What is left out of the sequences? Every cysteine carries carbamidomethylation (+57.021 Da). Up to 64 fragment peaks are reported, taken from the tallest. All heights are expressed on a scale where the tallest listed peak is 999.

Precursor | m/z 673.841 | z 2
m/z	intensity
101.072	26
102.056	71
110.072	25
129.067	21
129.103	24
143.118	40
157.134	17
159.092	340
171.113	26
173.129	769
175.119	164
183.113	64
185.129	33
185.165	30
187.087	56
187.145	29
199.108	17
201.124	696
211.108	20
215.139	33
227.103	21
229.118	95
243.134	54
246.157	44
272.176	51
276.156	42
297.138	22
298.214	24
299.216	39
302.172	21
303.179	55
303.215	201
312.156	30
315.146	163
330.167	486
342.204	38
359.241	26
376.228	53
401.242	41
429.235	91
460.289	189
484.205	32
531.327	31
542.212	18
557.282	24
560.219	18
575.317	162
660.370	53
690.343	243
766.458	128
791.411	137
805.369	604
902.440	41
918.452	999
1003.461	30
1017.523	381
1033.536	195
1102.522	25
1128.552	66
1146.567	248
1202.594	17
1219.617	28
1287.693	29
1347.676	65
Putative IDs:
  SLEVIDDDTLAR, 99%
Mods: none | Formula: C56H95N15O23 | Explained intensity: 73% | Organism: Streptomyces rimosus | Neutral mass: 1345.667 Da
Annotated peaks: 918.452 is y8+; 173.129 is a2+; 201.124 is b2+; 805.369 is y7+; 330.167 is b3+; 1017.523 is y9+; 1146.567 is y10+; 690.343 is y6+; 460.289 is y4+; 175.119 is y1+; 575.317 is y5+; 229.118 is int(EV); 429.235 is b4+; 102.056 is immonium E; 1128.552 is y10-H2O+; 183.113 is b2-H2O+; 243.134 is int(LE); 246.157 is y2+; 401.242 is a4+; 342.204 is int(LEV); 215.139 is int(TL); 185.129 is int(LA); 312.156 is b3-H2O+; 187.145 is int(TL-CO); 359.241 is y3+; 302.172 is a3+; 211.108 is int(EV-H2O); 157.134 is int(LA-CO)

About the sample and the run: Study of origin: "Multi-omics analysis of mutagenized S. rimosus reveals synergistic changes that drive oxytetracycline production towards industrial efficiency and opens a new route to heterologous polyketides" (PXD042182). Organism(s): Streptomyces rimosus subsp. rimosus. Sample conditions: material: cells. Cleavage enzyme: trypsin. Note that the instrument was Q Exactive HF. Peaks come from MaxQuant's processed lists, in which most multiply charged fragments are given as 1+.